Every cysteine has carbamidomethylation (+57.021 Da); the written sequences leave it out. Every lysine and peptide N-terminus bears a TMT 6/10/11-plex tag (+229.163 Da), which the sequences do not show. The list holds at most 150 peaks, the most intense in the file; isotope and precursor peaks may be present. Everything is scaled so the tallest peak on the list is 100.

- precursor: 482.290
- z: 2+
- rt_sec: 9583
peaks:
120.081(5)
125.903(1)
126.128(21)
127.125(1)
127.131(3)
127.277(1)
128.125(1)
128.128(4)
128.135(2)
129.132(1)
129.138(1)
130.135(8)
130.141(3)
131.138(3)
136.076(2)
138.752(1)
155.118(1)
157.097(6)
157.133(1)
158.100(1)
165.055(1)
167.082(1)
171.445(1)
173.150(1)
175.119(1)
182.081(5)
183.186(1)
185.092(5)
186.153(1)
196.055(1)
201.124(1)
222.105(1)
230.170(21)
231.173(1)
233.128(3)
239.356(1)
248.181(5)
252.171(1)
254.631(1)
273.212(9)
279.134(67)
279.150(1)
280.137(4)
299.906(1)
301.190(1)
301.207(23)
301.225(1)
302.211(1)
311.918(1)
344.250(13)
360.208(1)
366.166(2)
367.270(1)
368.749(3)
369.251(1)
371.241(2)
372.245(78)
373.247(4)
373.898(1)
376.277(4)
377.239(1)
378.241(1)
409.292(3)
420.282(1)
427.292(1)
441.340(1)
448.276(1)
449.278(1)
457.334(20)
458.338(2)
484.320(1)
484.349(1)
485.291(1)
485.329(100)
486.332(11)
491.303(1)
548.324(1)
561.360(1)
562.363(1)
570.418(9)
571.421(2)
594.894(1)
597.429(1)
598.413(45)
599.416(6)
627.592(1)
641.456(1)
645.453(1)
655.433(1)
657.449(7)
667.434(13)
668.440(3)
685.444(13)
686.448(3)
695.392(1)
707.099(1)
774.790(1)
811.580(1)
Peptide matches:
#1 AAILSM[Oxidation]L [fairly confident, 95%]
Modified residues: oxidation on M6
Molecular formula: C40[13C]4H79N8[15N]O12S
Calculated mass: 962.5673 Da
Share of listed intensity explained: 86%
Bonds covered: 5 of 6
Protein: Tetratricopeptide repeat protein 39B (TTC39B, Q5VTQ0)
Location: 473-479
Species: Homo sapiens
Observed mass: 962.565 Da
Residues whose order the peaks leave open: M6-L7
Matched peaks: 485.329 is b3+; 372.245 is b2+; 279.134 is y2+; 598.413 is b4+; 301.207 is b1+; 230.170 is cleaved tag; 126.128 is reporter; 457.334 is a3+; 344.250 is a2+; 667.434 is b5-H2O+; 685.444 is b5+; 486.332 is b3+ isotope; 273.212 is a1+; 570.418 is a4+; 130.135 is reporter; 657.449 is a5+; 599.416 is b4+ isotope; 280.137 is y2+ isotope; 373.247 is b2+ isotope; 128.128 is reporter; 130.141 is reporter; 668.440 is b5-H2O+ isotope; 686.448 is b5+ isotope; 131.138 is reporter; 127.131 is reporter; 366.166 is y3+; 458.338 is a3+ isotope; 571.421 is a4+ isotope; 128.135 is reporter; 129.138 is reporter; 129.132 is reporter; 231.173 is cleaved tag isotope; 302.211 is b1+ isotope; 127.125 is reporter; 201.124 is LS internal; 128.125 is reporter

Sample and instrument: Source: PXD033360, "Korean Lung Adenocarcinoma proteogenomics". This sample is of Homo sapiens origin. Proteins were proteolysed with trypsin. Fragmentation was carried out by HCD, with Q Exactive as the instrument.